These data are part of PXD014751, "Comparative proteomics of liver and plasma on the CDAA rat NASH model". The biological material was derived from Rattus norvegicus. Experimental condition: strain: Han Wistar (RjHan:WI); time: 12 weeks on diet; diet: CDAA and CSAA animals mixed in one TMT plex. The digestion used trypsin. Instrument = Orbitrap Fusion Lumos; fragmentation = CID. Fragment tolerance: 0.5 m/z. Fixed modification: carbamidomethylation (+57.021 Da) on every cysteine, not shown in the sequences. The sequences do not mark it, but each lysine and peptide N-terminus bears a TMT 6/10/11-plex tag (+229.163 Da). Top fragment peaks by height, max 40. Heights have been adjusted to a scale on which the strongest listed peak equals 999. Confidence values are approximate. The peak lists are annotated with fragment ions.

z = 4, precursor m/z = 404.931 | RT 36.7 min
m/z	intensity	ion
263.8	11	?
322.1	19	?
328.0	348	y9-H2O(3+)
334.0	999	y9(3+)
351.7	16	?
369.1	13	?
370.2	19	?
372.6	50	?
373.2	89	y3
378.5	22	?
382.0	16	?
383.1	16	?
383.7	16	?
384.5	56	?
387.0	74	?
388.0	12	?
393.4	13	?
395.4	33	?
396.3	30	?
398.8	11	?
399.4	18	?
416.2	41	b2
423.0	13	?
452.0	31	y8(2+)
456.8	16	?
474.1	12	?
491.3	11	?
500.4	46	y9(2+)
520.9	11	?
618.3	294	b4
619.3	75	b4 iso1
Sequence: ADSDPHGPHTCGH, 99%
Mods: only the fixed ones | Calculated mass: 1615.7000 Da | Bond coverage: 4 of 12 | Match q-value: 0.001 | From protein: Glycerate kinase (Glyctk, Q0VGK3) | Taxon: Rattus norvegicus | Peptide ends: one end was not made by the enzyme | Stretches of unproven order: A1-D2, S3-D4, H6-T10, C11-H13